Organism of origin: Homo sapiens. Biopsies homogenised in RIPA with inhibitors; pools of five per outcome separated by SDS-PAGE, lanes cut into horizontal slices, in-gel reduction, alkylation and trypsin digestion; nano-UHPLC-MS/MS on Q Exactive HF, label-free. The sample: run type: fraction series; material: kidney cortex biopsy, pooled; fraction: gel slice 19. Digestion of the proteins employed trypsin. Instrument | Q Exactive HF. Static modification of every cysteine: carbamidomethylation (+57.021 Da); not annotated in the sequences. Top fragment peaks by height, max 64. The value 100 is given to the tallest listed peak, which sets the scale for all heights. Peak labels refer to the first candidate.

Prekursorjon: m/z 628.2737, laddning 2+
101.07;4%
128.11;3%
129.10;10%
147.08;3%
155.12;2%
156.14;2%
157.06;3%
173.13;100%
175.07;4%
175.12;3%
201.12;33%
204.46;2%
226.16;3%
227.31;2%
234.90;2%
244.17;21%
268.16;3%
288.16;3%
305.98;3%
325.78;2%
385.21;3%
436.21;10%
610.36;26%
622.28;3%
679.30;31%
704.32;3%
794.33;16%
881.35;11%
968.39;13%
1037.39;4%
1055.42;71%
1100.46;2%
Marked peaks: y1 = 175.12, y4 = 436.21, y6 = 622.28, y7 = 679.30, y8 = 794.33, y9 = 881.35, y10 = 968.39, y11 = 1055.42, b2 = 201.12, b3 = 288.16, y11-H2O = 1037.39, a2 = 173.13, SS-CO internal = 147.08, SS-H2O internal = 157.06, SS internal = 175.07
Possible identities: {"TVSSSN[Deamidated]GGESSSR": "99%"}
Mods: deamidation on N6 | Chemical formula: C46H78N16O25 | Precursor mass error: +0.4 ppm | Explained intensity: 77% | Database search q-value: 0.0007 | Source protein: PEST proteolytic signal-containing nuclear protein (PCNP, Q8WW12) | Protein positions: 35-47 | Observed mass: 1254.533 Da